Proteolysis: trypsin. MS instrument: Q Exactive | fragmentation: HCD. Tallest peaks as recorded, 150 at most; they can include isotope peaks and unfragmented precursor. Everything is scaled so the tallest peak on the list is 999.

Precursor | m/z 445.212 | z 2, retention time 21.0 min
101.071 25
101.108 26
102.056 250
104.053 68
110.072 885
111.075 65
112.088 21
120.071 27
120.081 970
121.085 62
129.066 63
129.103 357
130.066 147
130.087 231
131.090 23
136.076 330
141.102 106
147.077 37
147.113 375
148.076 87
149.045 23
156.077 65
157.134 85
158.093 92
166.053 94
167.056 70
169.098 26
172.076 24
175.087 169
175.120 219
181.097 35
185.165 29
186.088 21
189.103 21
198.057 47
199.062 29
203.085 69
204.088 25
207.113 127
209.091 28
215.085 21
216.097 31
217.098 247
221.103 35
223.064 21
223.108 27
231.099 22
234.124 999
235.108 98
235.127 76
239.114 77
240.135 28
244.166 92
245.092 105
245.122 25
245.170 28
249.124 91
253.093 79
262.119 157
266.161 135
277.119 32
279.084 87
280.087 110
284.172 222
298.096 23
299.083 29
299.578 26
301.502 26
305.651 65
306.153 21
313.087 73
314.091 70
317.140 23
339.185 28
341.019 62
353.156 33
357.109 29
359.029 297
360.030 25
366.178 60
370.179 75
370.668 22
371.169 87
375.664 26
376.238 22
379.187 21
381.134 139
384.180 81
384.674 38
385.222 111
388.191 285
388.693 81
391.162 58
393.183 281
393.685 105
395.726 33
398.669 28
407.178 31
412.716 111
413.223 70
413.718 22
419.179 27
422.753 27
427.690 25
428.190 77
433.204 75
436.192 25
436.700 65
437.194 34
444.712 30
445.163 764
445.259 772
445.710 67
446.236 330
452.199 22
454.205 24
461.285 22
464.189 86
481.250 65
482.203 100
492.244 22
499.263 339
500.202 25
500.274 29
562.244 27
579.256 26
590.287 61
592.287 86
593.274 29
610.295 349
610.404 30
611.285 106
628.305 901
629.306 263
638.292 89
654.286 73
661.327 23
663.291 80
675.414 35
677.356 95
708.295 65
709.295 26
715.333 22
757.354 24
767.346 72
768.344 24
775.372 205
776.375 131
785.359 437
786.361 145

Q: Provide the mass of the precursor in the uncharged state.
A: Neutral mass = 2 × (m/z − 1.00728) = 888.409 Da.

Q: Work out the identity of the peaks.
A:
234.12  a2
120.08  F immonium
628.31  y5
110.07  H immonium
147.11  y1
129.10  y1-H2O
610.30  y5-H2O
499.26  y4
388.19  y6++
629.31  y5 iso1
102.06  E immonium
130.09  y1-NH3
284.17  y2
775.37  y6
262.12  b2
266.16  y2-H2O
776.38  y6 iso1
385.22  y3
611.29  y5-NH3
245.09  b2-NH3
482.20  internal ENTH
249.12  internal FE-CO
388.69  y6++ iso1
239.11  internal TH
235.13  a2 iso1
111.08  H immonium iso1
436.70  precursor-NH3++
305.65  y5-H2O++
481.25  y4-H2O
121.09  F immonium iso1
391.16  b3
221.10  internal TH-H2O
353.16  internal NTH
277.12  internal FE
216.10  internal NT
101.11  K immonium
131.09  y1-NH3 iso1
306.15  y5-H2O++ iso1
379.19  y6-H2O++

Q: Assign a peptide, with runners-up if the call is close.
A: NFENTHK (0.99)

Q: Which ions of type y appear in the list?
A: y1, y2, y3, y4, y5 and y6.

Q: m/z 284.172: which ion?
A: mz=284.172; ion=y2; description=the last 2 residues (HK), charge 1+

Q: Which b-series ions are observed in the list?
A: b2 and b3.